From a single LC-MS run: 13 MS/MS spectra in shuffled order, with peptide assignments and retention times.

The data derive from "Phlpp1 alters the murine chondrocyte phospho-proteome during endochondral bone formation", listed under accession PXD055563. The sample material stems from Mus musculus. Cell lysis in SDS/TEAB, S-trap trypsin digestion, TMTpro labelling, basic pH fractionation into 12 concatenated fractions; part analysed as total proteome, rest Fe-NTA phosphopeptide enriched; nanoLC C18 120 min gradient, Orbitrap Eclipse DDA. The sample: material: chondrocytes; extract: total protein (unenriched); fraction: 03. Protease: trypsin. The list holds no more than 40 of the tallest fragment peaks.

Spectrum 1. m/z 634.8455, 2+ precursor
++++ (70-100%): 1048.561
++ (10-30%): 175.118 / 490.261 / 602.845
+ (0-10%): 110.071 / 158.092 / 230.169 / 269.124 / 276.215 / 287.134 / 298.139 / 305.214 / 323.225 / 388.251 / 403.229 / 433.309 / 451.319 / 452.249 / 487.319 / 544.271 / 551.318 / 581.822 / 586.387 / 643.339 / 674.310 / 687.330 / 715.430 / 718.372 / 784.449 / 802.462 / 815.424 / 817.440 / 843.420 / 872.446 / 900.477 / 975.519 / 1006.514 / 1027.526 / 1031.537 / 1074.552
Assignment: [TMTpro]-M[Oxidation]VVESVER (very strong, 99%)
What each peak is: 602.845 = prec-CH4SO^2, 175.118 = y1, 490.261 = y4, 817.440 = y7, 305.214 = tag ion, 487.319 = b2-CH4SO, 586.387 = b3-CH4SO, 158.092 = y1-NH3, 287.134 = y2-NH3, 715.430 = b4-CH4SO, 718.372 = y6, 802.462 = b5-CH4SO, 403.229 = y3, 452.249 = b1, 551.318 = b2
RT (min): 46.0

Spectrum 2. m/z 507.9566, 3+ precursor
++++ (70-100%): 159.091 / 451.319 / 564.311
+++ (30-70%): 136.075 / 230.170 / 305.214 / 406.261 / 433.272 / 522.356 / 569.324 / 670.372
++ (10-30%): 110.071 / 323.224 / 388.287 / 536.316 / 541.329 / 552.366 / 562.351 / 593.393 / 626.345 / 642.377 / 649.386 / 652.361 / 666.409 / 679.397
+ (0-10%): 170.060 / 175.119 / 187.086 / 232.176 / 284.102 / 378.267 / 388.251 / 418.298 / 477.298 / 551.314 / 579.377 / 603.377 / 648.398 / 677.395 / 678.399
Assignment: [TMTpro]-TYTWNTK[TMTpro] (very strong, 99%)
What each peak is: 451.319 = y1, 159.091 = imm(W), 670.372 = b3, 136.075 = imm(Y), 569.324 = b2, 406.261 = b1, 305.214 = tag ion, 552.366 = y2, 652.361 = b3-H2O, 541.329 = a2, 666.409 = y3, 642.377 = a3, 649.386 = y3-NH3, 551.314 = b2-H2O, 648.398 = y3-H2O, 378.267 = a1
RT (min): 67.5

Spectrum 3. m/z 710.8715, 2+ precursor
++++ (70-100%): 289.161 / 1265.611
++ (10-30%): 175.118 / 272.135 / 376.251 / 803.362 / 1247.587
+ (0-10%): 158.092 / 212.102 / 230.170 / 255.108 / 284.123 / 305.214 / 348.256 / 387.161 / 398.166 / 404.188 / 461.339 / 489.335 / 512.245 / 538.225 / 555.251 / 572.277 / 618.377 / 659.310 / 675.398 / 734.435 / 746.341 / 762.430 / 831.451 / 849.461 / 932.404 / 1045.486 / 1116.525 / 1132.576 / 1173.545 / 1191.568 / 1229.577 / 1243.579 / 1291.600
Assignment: [TMTpro]-AIEGSSPADNR (very strong, 99%)
What each peak is: 289.161 = y2, 272.135 = y2-NH3, 803.362 = y8, 376.251 = b1, 175.118 = y1, 572.277 = y5, 489.335 = b2, 618.377 = b3, 1045.486 = y10, 849.461 = b6, 348.256 = a1, 555.251 = y5-NH3, 305.214 = tag ion, 762.430 = b5, 284.123 = internal PAD, 932.404 = y9, 1132.576 = b9, 831.451 = b6-H2O, 675.398 = b4, 158.092 = y1-NH3, 659.310 = y6, 398.166 = internal PADN, 404.188 = y3, 387.161 = y3-NH3, 461.339 = a2, 734.435 = a5, 746.341 = y7
RT (min): 37.0

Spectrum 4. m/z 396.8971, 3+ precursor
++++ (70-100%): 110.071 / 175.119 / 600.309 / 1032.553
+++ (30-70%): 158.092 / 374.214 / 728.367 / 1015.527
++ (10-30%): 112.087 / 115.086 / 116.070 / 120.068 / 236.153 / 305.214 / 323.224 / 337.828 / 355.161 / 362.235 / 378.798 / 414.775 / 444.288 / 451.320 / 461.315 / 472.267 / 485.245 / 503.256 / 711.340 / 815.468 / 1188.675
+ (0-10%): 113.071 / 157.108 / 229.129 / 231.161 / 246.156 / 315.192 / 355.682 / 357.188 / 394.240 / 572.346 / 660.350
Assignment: [TMTpro]-RQPEQAR (very strong, 99%)
What each peak is: 600.309 = y5, 175.119 = y1, 728.367 = y6, 158.092 = y1-NH3, 374.214 = y3, 305.214 = tag ion, 503.256 = y4, 112.087 = imm(R-NH3), 711.340 = y6-NH3, 815.468 = b4, 461.315 = b1, 355.161 = internal QPE, 485.245 = y4-H2O, 1188.675 = prec, 472.267 = b5^2, 246.156 = y2, 572.346 = b2-NH3, 229.129 = y2-NH3, 157.108 = y1-H2O, 357.188 = y3-NH3, 355.682 = y6-H2O^2, 231.161 = b1^2
RT (min): 15.0

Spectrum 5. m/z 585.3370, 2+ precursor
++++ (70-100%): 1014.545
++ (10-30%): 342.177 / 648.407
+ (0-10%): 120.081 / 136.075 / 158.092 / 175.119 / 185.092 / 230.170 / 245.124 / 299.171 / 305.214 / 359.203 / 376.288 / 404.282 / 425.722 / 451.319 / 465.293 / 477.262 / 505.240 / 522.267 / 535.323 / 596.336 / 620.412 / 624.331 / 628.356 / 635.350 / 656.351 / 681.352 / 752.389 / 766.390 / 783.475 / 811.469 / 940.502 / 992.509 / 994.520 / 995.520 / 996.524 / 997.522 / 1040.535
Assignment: [TMTpro]-VMLYPSR (very strong, 99%)
What each peak is: 342.177 = y3-NH3, 648.407 = b3, 535.323 = b2, 175.119 = y1, 359.203 = y3, 404.282 = b1, 811.469 = b4, 766.390 = y6, 136.075 = imm(Y), 505.240 = y4-NH3, 522.267 = y4, 376.288 = a1, 305.214 = tag ion, 635.350 = y5, 783.475 = a4, 245.124 = y2-NH3, 620.412 = a3, 158.092 = y1-NH3
RT (min): 70.5

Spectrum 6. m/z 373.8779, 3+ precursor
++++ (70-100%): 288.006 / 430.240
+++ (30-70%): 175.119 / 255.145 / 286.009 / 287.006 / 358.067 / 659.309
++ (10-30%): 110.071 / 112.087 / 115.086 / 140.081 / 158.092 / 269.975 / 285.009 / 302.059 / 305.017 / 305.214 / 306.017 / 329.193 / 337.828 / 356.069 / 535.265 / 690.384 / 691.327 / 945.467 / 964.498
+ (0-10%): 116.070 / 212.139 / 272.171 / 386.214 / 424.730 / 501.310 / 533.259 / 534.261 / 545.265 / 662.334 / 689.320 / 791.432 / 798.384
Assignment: [TMTpro]-RDGGASPR (strong, 95%)
What each peak is: 430.240 = y4, 659.309 = y7, 175.119 = y1, 255.145 = y2-NH3, 690.384 = b4, 158.092 = y1-NH3, 305.214 = tag ion, 112.087 = imm(R-NH3), 272.171 = y2, 424.730 = b6^2
RT (min): 13.4

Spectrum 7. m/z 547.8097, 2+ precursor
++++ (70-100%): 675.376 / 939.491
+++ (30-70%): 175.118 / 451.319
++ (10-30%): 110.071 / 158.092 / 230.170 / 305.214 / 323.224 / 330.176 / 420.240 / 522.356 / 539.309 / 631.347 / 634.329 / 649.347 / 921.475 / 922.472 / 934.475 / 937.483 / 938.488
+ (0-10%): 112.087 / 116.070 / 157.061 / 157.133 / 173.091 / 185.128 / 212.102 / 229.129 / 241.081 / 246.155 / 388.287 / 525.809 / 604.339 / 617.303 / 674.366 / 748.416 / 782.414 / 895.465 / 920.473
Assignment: [TMTpro]-DAGTVTAR (very strong, 99%)
What each peak is: 675.376 = y7, 175.118 = y1, 305.214 = tag ion, 158.092 = y1-NH3, 649.347 = b4, 420.240 = b1, 330.176 = y3-NH3, 748.416 = b5, 246.155 = y2, 112.087 = imm(R-NH3), 229.129 = y2-NH3, 604.339 = y6
RT (min): 29.2

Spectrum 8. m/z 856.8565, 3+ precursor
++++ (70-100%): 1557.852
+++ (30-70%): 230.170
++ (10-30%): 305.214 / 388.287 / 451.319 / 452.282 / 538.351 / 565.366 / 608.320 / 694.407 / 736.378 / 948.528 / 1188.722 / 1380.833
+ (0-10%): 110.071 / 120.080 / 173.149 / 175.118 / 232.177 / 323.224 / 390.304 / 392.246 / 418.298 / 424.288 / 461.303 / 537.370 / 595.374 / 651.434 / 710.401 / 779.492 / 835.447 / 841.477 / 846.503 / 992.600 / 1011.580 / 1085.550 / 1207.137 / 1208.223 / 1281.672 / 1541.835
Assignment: [TMTpro]-STDQVIK[TMTpro]PVNVGALSK[TMTpro] (very strong, 99%)
What each peak is: 451.319 = y1, 305.214 = tag ion, 736.378 = b4, 608.320 = b3, 538.351 = y2, 948.528 = b6, 1188.722 = y9, 1380.833 = b7, 835.447 = b5, 779.492 = y5, 992.600 = y7, 651.434 = y3, 392.246 = b1
RT (min): 82.9

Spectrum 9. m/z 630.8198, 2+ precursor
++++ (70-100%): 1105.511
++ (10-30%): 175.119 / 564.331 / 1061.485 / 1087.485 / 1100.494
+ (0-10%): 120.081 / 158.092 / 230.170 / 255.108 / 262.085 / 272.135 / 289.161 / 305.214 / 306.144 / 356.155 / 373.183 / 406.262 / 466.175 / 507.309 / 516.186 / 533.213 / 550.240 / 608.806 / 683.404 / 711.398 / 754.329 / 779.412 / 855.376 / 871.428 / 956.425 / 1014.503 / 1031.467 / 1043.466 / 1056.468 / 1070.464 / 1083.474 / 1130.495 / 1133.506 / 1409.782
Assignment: [TMTpro]-TTGFC[Carbamidomethyl]TNR (very strong, 99%)
What each peak is: 175.119 = y1, 564.331 = b3, 711.398 = b4, 120.081 = imm(F), 272.135 = y2-NH3, 683.404 = a4, 855.376 = y7, 289.161 = y2, 754.329 = y6, 158.092 = y1-NH3, 533.213 = y4-NH3, 406.262 = b1, 871.428 = b5, 305.214 = tag ion, 550.240 = y4, 373.183 = y3-NH3, 507.309 = b2, 466.175 = internal TGFC[Carbamidomethyl], 306.144 = internal TGF
RT (min): 40.8

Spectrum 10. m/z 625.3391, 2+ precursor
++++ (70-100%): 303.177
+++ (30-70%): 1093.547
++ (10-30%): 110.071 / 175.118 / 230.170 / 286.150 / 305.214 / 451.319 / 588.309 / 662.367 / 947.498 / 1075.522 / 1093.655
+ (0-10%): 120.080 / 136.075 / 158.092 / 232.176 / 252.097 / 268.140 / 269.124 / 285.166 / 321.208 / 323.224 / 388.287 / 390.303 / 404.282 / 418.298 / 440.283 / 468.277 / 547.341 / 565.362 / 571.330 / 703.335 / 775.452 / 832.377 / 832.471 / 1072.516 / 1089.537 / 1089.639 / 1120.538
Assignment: [TMTpro]-LEDLGDQR (very strong, 99%)
What each peak is: 303.177 = y2, 588.309 = y5, 305.214 = tag ion, 175.118 = y1, 662.367 = b3, 286.150 = y2-NH3, 947.498 = b6, 418.298 = b1, 285.166 = y2-H2O, 390.303 = a1, 547.341 = b2, 775.452 = b4, 703.335 = y6, 158.092 = y1-NH3, 832.377 = y7, 832.471 = b5
RT (min): 60.9

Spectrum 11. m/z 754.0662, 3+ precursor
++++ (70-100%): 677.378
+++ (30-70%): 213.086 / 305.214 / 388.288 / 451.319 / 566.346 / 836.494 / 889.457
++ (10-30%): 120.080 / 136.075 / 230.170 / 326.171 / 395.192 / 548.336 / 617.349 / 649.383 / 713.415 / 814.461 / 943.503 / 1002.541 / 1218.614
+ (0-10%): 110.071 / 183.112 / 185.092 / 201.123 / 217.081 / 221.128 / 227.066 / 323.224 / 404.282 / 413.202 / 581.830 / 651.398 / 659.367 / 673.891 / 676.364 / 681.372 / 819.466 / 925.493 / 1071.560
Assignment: [Acetyl]-SDK[TMTpro]PDLSEVETFDK[TMTpro] (very strong, 99%)
What each peak is: 677.378 = b3, 451.319 = y1, 889.457 = b5, 566.346 = y2, 213.086 = internal PD, 305.214 = tag ion, 713.415 = y3, 814.461 = y4, 1218.614 = b8, 649.383 = a3, 120.080 = imm(F), 1002.541 = b6, 326.171 = internal PDL, 548.336 = y2-H2O, 943.503 = y5, 201.123 = internal LS, 1071.560 = b7-H2O, 227.066 = b2-H2O, 217.081 = a2, 413.202 = internal PDLS, 925.493 = y5-H2O, 185.092 = internal PD-CO, 183.112 = internal LS-H2O, 659.367 = b3-H2O
RT (min): 88.9

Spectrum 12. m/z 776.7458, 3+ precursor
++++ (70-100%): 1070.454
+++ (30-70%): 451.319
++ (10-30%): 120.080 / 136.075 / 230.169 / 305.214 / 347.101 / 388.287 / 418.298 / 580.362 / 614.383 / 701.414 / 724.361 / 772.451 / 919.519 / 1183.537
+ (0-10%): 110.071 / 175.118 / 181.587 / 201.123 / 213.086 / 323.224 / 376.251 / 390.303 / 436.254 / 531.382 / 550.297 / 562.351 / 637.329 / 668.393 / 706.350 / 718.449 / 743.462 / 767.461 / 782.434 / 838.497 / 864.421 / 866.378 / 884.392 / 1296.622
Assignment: [TMTpro]-MNSSC[Carbamidomethyl]ADILLFASYK[TMTpro] (very strong, 99%)
What each peak is: 1070.454 = b7, 451.319 = y1, 305.214 = tag ion, 701.414 = y3, 120.080 = imm(F), 614.383 = y2, 724.361 = b4, 136.075 = imm(Y), 1183.537 = b8, 347.101 = internal C[Carbamidomethyl]AD, 772.451 = y4, 919.519 = y5, 637.329 = b3, 706.350 = b4-H2O, 866.378 = b5-H2O, 436.254 = b1, 550.297 = b2, 1296.622 = b9, 884.392 = b5
RT (min): 112.9

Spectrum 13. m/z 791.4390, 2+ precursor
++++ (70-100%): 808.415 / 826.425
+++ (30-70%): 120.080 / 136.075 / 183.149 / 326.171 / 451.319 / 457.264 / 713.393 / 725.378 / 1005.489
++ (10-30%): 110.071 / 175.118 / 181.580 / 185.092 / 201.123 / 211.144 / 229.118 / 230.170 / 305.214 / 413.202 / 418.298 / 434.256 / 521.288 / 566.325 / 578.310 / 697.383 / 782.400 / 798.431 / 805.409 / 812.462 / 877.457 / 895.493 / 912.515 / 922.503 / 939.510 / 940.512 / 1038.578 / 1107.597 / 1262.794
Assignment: [TMTpro]-ESGFTIVSPLDI (very strong, 99%)
What each peak is: 826.425 = b5, 808.415 = b5-H2O, 120.080 = imm(F), 183.149 = internal PL-CO, 326.171 = internal PLD, 725.378 = b4, 457.264 = y4, 1038.578 = b7, 305.214 = tag ion, 211.144 = internal PL, 434.256 = b1, 578.310 = b3, 939.510 = b6, 413.202 = internal SPLD, 697.383 = a4, 185.092 = internal SP, 229.118 = y2-H2O, 1107.597 = b8-H2O, 521.288 = b2, 798.431 = a5
RT (min): 123.3